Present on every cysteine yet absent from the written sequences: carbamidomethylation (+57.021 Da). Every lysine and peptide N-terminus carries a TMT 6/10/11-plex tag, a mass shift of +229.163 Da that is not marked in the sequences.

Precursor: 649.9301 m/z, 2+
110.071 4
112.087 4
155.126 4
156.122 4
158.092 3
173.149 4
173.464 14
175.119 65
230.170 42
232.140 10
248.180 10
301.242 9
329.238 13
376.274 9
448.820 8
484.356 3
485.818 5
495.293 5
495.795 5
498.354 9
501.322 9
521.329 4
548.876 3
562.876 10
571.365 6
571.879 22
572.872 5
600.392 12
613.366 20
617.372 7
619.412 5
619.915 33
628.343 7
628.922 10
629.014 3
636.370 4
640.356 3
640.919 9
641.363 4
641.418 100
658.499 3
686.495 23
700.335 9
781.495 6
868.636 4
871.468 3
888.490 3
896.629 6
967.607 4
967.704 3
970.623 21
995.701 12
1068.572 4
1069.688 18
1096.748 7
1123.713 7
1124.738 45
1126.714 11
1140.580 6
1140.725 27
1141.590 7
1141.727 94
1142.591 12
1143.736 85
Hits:
1) VKPLVER, 95%
Theoretical neutral mass: 1297.8488 Da
Precursor mass error: -2.4 ppm
Explained intensity: 45%
Bonds covered: 5 of 6
Protein match: Terpene cyclase/mutase family member (CTHT_0027770, G0S783)
Location: 338-344
Protein's organism: Chaetomium thermophilum
Observed mass: 1297.846 Da
Order taken from the database: P3-L4
Identified fragments: 112.087 [imm. R-17], 158.092 [y1-17], 175.119 [y1], 230.170 [tag ion], 301.242 [a1], 329.238 [b1], 448.820 [b4(2+)], 485.818 [y6(2+)], 498.354 [b5(2+)], 562.876 [b6(2+)], 613.366 [y5], 640.919 [precursor-18(2+)], 641.418 [precursor-17(2+)], 658.499 [a2], 686.495 [b2], 868.636 [a4], 896.629 [b4], 967.704 [a5], 970.623 [y6], 995.701 [b5], 1096.748 [a6], 1124.738 [b6]

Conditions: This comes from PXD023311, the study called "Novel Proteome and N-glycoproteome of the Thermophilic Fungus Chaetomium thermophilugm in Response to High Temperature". Sample organism: Thermochaetoides thermophila. The sample: strain: CGMCC 3.17990; material: mycelium; medium: CCM medium; time: 3 days growth; temperature: 30, 50 and 55 °C mixed in one TMT set; fraction: 3. Proteolytic enzyme: trypsin. Acquisition: HCD on Q Exactive Plus.